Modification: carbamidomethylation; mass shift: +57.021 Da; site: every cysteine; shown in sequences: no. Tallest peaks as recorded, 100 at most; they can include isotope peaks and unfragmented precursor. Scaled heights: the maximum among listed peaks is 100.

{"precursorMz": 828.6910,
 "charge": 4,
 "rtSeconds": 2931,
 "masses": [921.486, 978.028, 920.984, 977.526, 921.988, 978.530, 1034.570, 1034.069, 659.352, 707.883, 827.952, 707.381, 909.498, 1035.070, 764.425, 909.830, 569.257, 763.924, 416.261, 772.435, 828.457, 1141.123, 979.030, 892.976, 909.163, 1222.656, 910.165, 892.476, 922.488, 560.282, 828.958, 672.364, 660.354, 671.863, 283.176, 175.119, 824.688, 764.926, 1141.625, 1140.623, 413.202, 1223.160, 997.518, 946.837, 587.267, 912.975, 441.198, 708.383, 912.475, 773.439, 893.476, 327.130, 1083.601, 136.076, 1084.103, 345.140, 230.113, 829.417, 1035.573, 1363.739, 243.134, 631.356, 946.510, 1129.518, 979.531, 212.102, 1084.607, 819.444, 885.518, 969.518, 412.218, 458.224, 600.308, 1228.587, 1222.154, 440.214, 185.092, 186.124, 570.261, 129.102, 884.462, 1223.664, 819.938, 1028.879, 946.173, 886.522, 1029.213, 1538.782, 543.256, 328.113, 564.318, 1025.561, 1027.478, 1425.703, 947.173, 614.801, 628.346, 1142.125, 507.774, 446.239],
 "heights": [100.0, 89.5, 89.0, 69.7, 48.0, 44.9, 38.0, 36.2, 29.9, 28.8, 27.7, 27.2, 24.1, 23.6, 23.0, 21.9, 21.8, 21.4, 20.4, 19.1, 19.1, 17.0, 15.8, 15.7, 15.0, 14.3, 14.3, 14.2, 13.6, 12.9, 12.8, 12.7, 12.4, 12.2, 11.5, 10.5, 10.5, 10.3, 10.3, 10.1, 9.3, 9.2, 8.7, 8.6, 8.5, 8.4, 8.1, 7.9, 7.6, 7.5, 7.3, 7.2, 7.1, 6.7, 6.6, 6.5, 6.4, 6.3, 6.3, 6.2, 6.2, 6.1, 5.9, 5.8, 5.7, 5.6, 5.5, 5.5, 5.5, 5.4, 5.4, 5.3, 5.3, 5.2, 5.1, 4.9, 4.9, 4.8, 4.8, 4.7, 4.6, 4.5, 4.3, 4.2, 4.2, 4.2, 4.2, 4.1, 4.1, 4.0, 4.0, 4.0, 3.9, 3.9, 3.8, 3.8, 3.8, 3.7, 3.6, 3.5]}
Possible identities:
1. QTDLEPGKYNVILGEQLASQLGVNRGDQIR - very strong, 99%
Molecular formula: C142H235N43O48; Error: +2.4 ppm; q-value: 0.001; Taxon: Escherichia coli; Order taken from the database: Q1-T2, P6-K8, E15-Q16, G22-D27, Q28-I29
Annotated peaks: immonium Y (136.08), y1 (175.12), internal GK (186.12), b2-H2O (212.10), b2 (230.11), internal LE (243.13), internal PGK (283.18), b3-H2O (327.13), b3-NH3 (328.11), b3 (345.14), internal EPGK (412.22), y3 (416.26), b4-H2O (440.21), b4-NH3 (441.20), internal PGKY (446.24), b4 (458.22), y9 2+ (507.77), internal PGKYN (560.28), y10 2+ (564.32), b5-H2O (569.26), b5-H2O isotope (570.26), b5 (587.27), b11-NH3 2+ (614.80), y11 2+ (628.35), internal PGKYNV (659.35), internal PGKYNV isotope (660.35), y12 2+ (671.86), y12 2+ isotope (672.36), y13 2+ (707.38), y13 2+ isotope (707.88), y13 2+ 2nd isotope (708.38), y14 2+ (763.92), y14 2+ isotope (764.43), y14 2+ 2nd isotope (764.93), y15-NH3 2+ (819.44), y15-NH3 2+ isotope (819.94), y16 2+ (892.48), y16 2+ isotope (892.98), y16 2+ 2nd isotope (893.48), y25 3+ (909.16), y25 3+ isotope (909.50), y25 3+ 2nd isotope (909.83), y25 3+ 3rd isotope (910.17), y17-NH3 2+ (912.48), y17-NH3 2+ isotope (912.98), y17 2+ (920.98), y17 2+ isotope (921.49), y17 2+ 2nd isotope (921.99), y17 2+ 3rd isotope (922.49), y18 2+ (977.53), y18 2+ isotope (978.03), y18 2+ 2nd isotope (978.53), y18 2+ 3rd isotope (979.03), y9-NH3 (997.52), y19-NH3 2+ (1025.56), y19 2+ (1034.07), y19 2+ isotope (1034.57), y19 2+ 2nd isotope (1035.07), y19 2+ 3rd isotope (1035.57), y20 2+ (1083.60), y20 2+ isotope (1084.10), y20 2+ 2nd isotope (1084.61), b10-NH3 (1129.52), y21 2+ (1140.62), y21 2+ isotope (1141.12), y21 2+ 2nd isotope (1141.63), y21 2+ 3rd isotope (1142.13), y22 2+ (1222.15), y22 2+ isotope (1222.66), y22 2+ 2nd isotope (1223.16), y22 2+ 3rd isotope (1223.66), b11-NH3 (1228.59)

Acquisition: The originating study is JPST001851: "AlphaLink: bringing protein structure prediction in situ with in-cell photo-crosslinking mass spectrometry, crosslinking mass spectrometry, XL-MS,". The biological source of the sample is Escherichia coli. Photo-leucine labelled E. coli UV-crosslinked in cells; membrane enrichment, SDS-PAGE in-gel trypsin digestion, SCX then SEC fractionation; C18 nanoLC on Orbitrap Fusion Lumos, DDA, decision-tree HCD, Orbitrap MS2. Recorded for this sample: run type: fraction series; strain: K12; material: cells; treatment: photo-leucine labelling and in-cell UV crosslinking; dose: 0.75 mM photo-leucine; time: 22 h growth; medium: M9 minimal medium with 0.2% glucose; extract: membrane fraction, crosslinked peptides enriched by SCX and SEC; fraction: SCX18_SEC6. Enzyme: trypsin. Mass spectrometer used: Orbitrap Fusion Lumos.